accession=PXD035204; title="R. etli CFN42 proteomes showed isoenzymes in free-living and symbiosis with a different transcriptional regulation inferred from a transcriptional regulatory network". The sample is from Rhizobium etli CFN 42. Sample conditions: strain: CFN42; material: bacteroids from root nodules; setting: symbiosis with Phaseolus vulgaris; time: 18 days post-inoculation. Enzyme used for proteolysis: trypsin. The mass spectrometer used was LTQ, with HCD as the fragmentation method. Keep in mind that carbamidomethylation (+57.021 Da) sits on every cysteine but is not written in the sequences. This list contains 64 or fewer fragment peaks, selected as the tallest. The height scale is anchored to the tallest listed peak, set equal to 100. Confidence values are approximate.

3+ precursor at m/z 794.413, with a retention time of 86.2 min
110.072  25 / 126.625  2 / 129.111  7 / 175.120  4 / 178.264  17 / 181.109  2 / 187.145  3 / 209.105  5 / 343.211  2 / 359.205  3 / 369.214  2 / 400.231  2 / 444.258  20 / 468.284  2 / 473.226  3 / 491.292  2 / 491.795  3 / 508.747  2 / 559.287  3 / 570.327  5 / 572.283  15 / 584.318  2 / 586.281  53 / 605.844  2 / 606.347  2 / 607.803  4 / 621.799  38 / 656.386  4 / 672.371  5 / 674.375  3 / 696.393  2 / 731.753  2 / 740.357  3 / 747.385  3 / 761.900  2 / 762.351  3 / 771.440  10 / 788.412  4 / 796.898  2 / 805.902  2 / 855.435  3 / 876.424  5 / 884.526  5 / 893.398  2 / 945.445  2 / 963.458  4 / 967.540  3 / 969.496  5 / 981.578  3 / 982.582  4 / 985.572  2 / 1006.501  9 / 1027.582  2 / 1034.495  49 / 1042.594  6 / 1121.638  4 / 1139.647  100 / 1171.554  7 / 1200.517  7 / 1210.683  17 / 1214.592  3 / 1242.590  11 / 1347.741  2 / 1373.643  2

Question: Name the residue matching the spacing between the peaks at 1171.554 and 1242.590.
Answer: Here the gap is 71.036, a match for alanine (A) with its residue mass of 71.037.

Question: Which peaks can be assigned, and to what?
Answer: 175.120 (y1) | 343.211 (y3) | 444.258 (y4) | 559.287 (y5) | 672.371 (y6) | 771.440 (y7) | 884.526 (y8) | 985.572 (y9) | 1042.594 (y10) | 1139.647 (y11) | 570.327 (y11^2) | 1210.683 (y12) | 605.844 (y12^2) | 1347.741 (y13) | 674.375 (y13^2) | 584.318 (b5) | 747.385 (b6) | 876.424 (b7) | 963.458 (b8) | 1034.495 (b9) | 1171.554 (b10) | 586.281 (b10^2) | 1242.590 (b11) | 621.799 (b11^2) | 805.902 (b15^2) | 855.435 (b16^2) | 969.496 (b18^2) | 1121.638 (y11-18) | 945.445 (b8-18) | 473.226 (b8-18^2) | 508.747 (b9-18^2) | 740.357 (b14-18^2) | 796.898 (b15-18^2) | 1006.501 (a9) | 1214.592 (a11) | 788.412 (p-18^3) | 181.109 (internal AH-28) | 209.105 (internal AH) | 369.214 (internal PGTI) | 468.284 (internal PGTIV) | 110.072 (imm(H)) | 606.347 (y12^2 13C)

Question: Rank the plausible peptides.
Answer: {"RQEVAYESAHAPGTIVIDTPAR": 0.99}

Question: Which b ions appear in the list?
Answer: b5, b6, b7, b8, b9, b10, b11, b15, b16 and b18.